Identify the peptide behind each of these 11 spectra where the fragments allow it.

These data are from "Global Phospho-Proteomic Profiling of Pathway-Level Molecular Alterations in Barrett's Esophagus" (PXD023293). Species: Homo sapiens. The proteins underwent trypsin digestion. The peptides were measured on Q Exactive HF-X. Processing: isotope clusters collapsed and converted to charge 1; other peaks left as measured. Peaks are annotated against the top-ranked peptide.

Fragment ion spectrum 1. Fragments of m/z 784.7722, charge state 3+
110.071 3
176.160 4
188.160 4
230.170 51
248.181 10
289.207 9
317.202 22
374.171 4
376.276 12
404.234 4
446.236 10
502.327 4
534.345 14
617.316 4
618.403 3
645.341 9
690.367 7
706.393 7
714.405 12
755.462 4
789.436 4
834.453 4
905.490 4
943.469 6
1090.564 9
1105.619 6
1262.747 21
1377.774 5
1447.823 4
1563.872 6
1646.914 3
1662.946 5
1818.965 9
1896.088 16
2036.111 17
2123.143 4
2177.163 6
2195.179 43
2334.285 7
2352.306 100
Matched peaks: 230.170 [intact tag] | 289.207 [a1+] | 317.202 [b1+] | 374.171 [internal-PFE] | 376.276 [y1+] | 534.345 [y3+] | 690.367 [b4+] | 706.393 [y5+] | 789.436 [b5+] | 834.453 [y6+] | 905.490 [y7+] | 1090.564 [b8+] | 1262.747 [y8+] | 1377.774 [y9+] | 1447.823 [b9+] | 1563.872 [y11+] | 1646.914 [b11+] | 1662.946 [y12+] | 1818.965 [b13+] | 2036.111 [y15+] | 2352.306 [precursor+]
Interpretation: (tmt)-SPFEVSVDK(tmt)AQGDASK(tmt)
Confidence in the match: 99%
Calculated monoisotopic mass: 2351.2941 Da
Intensity explained: 67%
Species: Homo sapiens
Observed mass: 2351.295 Da

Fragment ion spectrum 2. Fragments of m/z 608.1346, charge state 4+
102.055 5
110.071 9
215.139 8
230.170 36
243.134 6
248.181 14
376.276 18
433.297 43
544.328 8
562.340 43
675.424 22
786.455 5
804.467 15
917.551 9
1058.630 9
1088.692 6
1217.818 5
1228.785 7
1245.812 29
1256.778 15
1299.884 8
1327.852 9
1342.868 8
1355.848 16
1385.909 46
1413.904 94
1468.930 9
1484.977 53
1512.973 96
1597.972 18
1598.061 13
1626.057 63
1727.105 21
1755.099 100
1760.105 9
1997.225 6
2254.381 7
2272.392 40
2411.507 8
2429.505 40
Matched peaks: 102.055 [E immonium] | 215.139 [internal-LE-CO] | 230.170 [intact tag] | 243.134 [internal-LE] | 376.276 [y1+] | 433.297 [y2+] | 544.328 [y8++] | 562.340 [y3+] | 675.424 [y4+] | 786.455 [y5-H2O+] | 804.467 [y5+] | 917.551 [y6+] | 1217.818 [a5+] | 1228.785 [b5-NH3+] | 1245.812 [b5+] | 1342.868 [b6+] | 1385.909 [a7+] | 1413.904 [b7+] | 1484.977 [a8+] | 1512.973 [b8+] | 1598.061 [a9+] | 1626.057 [b9+] | 1727.105 [a10+] | 1755.099 [b10+] | 1997.225 [b12+] | 2429.505 [precursor+]
Interpretation: (tmt)-ATK(tmt)K(tmt)EPAVLELEGK(tmt)
Confidence in the match: 99%
Calculated monoisotopic mass: 2428.5076 Da
Intensity explained: 82%
Species: Homo sapiens
Observed mass: 2428.509 Da

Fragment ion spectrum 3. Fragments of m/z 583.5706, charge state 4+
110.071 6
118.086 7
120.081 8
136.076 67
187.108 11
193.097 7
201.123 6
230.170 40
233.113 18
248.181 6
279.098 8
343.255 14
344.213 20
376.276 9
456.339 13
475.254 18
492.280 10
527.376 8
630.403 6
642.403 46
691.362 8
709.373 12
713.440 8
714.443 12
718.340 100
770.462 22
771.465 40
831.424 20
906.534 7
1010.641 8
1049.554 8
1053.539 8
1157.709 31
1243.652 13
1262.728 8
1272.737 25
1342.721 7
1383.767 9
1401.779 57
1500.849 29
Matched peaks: 230.170 [intact tag] | 343.255 [b1+] | 376.276 [y1+] | 770.462 [b5+] | 1243.652 [b9+] | 1383.767 [y11-H2O+] | 1401.779 [y11+]
Interpretation: (tmt)-IQDALC(cam)ALESSQALEPK(tmt)
Confidence in the match: 90%
Calculated monoisotopic mass: 2330.2557 Da
Intensity explained: 22%
Species: Homo sapiens
Observed mass: 2330.253 Da

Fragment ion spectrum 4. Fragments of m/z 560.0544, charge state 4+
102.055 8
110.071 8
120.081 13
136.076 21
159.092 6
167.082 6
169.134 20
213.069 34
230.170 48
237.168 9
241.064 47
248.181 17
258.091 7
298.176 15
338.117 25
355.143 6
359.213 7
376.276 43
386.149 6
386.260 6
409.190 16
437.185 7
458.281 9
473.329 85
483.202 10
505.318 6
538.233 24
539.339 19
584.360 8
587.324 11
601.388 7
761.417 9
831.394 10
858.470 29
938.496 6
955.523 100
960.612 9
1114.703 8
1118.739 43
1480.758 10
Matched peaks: 102.055 [E immonium] | 120.081 [F immonium] | 136.076 [Y immonium] | 230.170 [intact tag] | 359.213 [b1+] | 376.276 [y1+] | 458.281 [b2+] | 539.339 [y2+] | 587.324 [b3+] | 761.417 [y8++] | 831.394 [b5+] | 1114.703 [y5+] | 1480.758 [b8+]
Interpretation: (tmt)-EVEEDEYK(tmt)AFYK(tmt)
Confidence in the match: 99%
Calculated monoisotopic mass: 2236.1872 Da
Intensity explained: 28%
Species: Homo sapiens
Observed mass: 2236.188 Da

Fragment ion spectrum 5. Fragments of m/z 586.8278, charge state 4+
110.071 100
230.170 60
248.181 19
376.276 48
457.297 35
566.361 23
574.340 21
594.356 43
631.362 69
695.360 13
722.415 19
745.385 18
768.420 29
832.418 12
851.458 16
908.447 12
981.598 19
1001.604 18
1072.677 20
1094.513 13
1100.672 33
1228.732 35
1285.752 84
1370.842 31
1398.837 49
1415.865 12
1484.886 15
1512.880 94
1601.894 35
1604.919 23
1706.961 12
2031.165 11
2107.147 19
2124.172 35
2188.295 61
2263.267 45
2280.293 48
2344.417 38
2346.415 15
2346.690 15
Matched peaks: 110.071 [H immonium] | 230.170 [intact tag] | 376.276 [y1+] | 574.340 [y3-CH4SO+] | 631.362 [y4-CH4SO+] | 695.360 [y4+] | 768.420 [y5-CH4SO+] | 832.418 [y5+] | 1001.604 [b5+] | 1072.677 [a6+] | 1100.672 [b6+] | 1228.732 [b7+] | 1285.752 [b8+] | 1370.842 [a9+] | 1398.837 [b9+] | 1484.886 [a10+] | 1512.880 [b10+] | 1706.961 [b12+]
Interpretation: (tmt)-ELDK(tmt)GVQGLNHGM(ox)DK(tmt)
Confidence in the match: 99%
Calculated monoisotopic mass: 2343.2825 Da
Intensity explained: 56%
Species: Homo sapiens
Observed mass: 2343.282 Da

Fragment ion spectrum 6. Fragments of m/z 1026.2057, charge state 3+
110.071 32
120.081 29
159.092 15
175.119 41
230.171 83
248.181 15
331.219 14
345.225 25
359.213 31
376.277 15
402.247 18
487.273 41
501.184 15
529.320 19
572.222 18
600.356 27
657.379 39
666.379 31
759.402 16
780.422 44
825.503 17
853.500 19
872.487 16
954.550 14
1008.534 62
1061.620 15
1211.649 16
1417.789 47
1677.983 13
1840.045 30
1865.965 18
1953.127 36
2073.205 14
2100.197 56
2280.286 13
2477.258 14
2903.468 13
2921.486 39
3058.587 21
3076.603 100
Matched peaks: 120.081 [F immonium] | 159.092 [W immonium] | 175.119 [y1+] | 230.171 [intact tag] | 331.219 [a1+] | 345.225 [y3+] | 359.213 [b1+] | 487.273 [b2+] | 600.356 [b3+] | 657.379 [b4+] | 825.503 [a6+] | 853.500 [b6+] | 954.550 [b7+] | 1061.620 [y7+] | 1211.649 [b9+] | 1417.789 [y10+] | 1865.965 [y13+] | 2477.258 [y19+] | 3076.603 [precursor+]
Interpretation: (tmt)-EQLGPVTQEFWDNLEK(tmt)ETEGLR
Confidence in the match: 99%
Calculated monoisotopic mass: 3075.5919 Da
Intensity explained: 53%
Species: Homo sapiens
Observed mass: 3075.595 Da

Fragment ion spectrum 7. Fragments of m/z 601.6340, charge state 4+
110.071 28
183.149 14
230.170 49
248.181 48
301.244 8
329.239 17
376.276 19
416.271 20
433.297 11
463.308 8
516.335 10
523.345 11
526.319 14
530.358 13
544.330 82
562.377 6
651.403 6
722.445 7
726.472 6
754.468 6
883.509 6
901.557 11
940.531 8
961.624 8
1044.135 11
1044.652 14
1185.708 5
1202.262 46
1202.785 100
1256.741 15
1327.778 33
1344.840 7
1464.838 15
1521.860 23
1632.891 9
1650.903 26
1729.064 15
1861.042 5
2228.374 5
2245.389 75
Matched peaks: 230.170 [intact tag] | 301.244 [a1+] | 329.239 [b1+] | 376.276 [y1+] | 463.308 [y2+] | 562.377 [y3+] | 901.557 [y6+] | 961.624 [b4+] | 1202.262 [precursor++] | 1729.064 [b9+]
Interpretation: (tmt)-VFK(tmt)QPSK(tmt)PEIVSK(tmt)
Confidence in the match: 90%
Calculated monoisotopic mass: 2402.5072 Da
Intensity explained: 23%
Species: Homo sapiens
Observed mass: 2402.507 Da

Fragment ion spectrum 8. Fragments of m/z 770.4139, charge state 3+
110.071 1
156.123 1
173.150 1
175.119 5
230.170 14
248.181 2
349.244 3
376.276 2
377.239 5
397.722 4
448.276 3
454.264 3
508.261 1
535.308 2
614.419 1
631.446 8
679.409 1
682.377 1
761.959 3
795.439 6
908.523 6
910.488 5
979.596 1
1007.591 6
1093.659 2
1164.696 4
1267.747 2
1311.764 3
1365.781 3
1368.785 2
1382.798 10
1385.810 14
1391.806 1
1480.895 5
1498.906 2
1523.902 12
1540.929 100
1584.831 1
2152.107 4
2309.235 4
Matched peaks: 230.170 [intact tag] | 376.276 [y1+] | 508.261 [b2+] | 1584.831 [b9+] | 2309.235 [precursor+]
Interpretation: (tmt)-YDEYVNVK(tmt)DFSDK(tmt)
Confidence in the match: 90%
Calculated monoisotopic mass: 2308.2196 Da
Intensity explained: 9%
Species: Homo sapiens
Observed mass: 2308.220 Da

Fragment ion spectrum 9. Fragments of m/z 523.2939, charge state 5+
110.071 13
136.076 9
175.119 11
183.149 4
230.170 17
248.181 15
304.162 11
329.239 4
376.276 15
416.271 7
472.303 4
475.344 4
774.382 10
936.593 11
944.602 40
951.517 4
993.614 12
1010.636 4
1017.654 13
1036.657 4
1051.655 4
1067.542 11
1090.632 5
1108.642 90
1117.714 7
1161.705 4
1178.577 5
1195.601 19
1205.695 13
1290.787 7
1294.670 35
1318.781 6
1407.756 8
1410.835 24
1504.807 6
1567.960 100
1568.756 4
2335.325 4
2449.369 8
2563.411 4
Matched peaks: 110.071 [H immonium] | 136.076 [Y immonium] | 175.119 [y1+] | 230.170 [intact tag] | 304.162 [y2+] | 329.239 [b1+] | 416.271 [b2+] | 774.382 [y6+] | 936.593 [b4+] | 993.614 [b5+] | 1067.542 [y8+] | 1090.632 [b15++] | 1108.642 [b6+] | 1178.577 [y9-NH3+] | 1195.601 [y9+] | 1205.695 [b7+] | 1290.787 [a8+] | 1294.670 [y10+] | 1318.781 [b8+] | 1407.756 [y11+] | 1504.807 [y12+]
Interpretation: (tmt)-VSYK(tmt)GDPIVQHRPMLEER
Confidence in the match: 99%
Calculated monoisotopic mass: 2611.4310 Da
Intensity explained: 54%
Species: Homo sapiens
Observed mass: 2611.433 Da

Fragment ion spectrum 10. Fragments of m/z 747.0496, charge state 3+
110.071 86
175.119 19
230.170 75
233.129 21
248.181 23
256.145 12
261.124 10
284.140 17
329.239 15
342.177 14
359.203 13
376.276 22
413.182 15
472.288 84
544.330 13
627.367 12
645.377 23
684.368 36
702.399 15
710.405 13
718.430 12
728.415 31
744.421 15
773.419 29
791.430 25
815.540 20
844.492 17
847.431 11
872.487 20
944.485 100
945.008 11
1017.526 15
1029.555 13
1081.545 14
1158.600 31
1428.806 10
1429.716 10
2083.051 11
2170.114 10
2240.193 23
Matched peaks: 110.071 [H immonium] | 175.119 [y1+] | 230.170 [intact tag] | 233.129 [internal-PY-CO] | 256.145 [internal-PW-CO] | 261.124 [internal-PY] | 284.140 [internal-PW] | 329.239 [b1+] | 342.177 [y3-NH3+] | 359.203 [y3+] | 413.182 [internal-PWE] | 472.288 [y4+] | 544.330 [b3+] | 627.367 [b4-H2O+] | 645.377 [b4+] | 684.368 [y6+] | 728.415 [b5-H2O+] | 847.431 [y7+] | 944.485 [y8+] | 1029.555 [b7+] | 1081.545 [y9+] | 1158.600 [b8+]
Interpretation: (tmt)-VTNTTPWEHPYPDLPSR
Confidence in the match: 99%
Calculated monoisotopic mass: 2238.1272 Da
Intensity explained: 69%
Observed mass: 2238.127 Da

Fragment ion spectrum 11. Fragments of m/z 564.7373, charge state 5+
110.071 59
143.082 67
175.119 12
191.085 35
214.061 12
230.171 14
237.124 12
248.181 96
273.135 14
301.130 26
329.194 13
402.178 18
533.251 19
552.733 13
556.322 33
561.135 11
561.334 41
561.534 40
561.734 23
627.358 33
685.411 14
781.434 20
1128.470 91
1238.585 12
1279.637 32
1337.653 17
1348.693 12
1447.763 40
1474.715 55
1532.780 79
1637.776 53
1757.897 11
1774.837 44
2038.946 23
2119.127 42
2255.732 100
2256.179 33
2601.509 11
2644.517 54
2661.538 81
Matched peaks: 110.071 [H immonium] | 175.119 [y1+] | 230.171 [intact tag] | 561.135 [precursor-H2O^5] | 561.334 [precursor-NH3^5] | 561.534 [precursor-NH3^5 13C] | 561.734 [precursor-NH3^5 13C2] | 685.411 [y6+]
Interpretation: (tmt)-K(tmt)GTVVAEK(tmt)DRPHEGTRPVR
Confidence in the match: 60%
Observed mass: 2818.650 Da